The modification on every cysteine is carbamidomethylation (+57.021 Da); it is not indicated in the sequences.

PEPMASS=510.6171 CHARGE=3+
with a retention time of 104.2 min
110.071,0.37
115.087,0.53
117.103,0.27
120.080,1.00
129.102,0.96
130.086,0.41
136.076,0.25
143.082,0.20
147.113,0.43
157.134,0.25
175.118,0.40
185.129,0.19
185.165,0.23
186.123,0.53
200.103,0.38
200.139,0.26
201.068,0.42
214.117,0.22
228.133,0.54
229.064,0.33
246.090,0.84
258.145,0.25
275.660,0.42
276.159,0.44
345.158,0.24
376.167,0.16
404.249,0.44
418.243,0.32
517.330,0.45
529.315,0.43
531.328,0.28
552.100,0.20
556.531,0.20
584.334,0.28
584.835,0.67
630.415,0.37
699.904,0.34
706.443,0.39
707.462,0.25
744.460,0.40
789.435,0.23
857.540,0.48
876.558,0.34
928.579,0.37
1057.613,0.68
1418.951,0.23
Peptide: MNVQEALNLLKEK (0.99)
Molecular formula: C66H116N18O21S
Theoretical neutral mass: 1528.8283 Da
Explained intensity: 58%
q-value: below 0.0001
Assigned peaks:
  129.102 y1-H2O
  130.086 y1-NH3
  147.113 y1
  157.134 int. AL-CO
  185.129 int. AL
  186.123 int. NV-CO
  200.139 int. VQ-CO
  214.117 int. NV
  228.133 int. VQ
  229.064 b2-NH3
  246.090 b2
  258.145 y2-H2O
  345.158 b3
  404.249 y3
  517.330 y4
  529.315 y9(2+)
  584.334 y10-H2O(2+)
  584.835 y10-NH3(2+)
  630.415 y5
  699.904 y12(2+)
  744.460 y6
  857.540 y7
  928.579 y8
  1057.613 y9

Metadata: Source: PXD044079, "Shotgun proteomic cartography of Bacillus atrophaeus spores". The specimen is from Bacillus atrophaeus ATCC 9372. Proteolysis: trypsin. Data were collected on Q Exactive HF.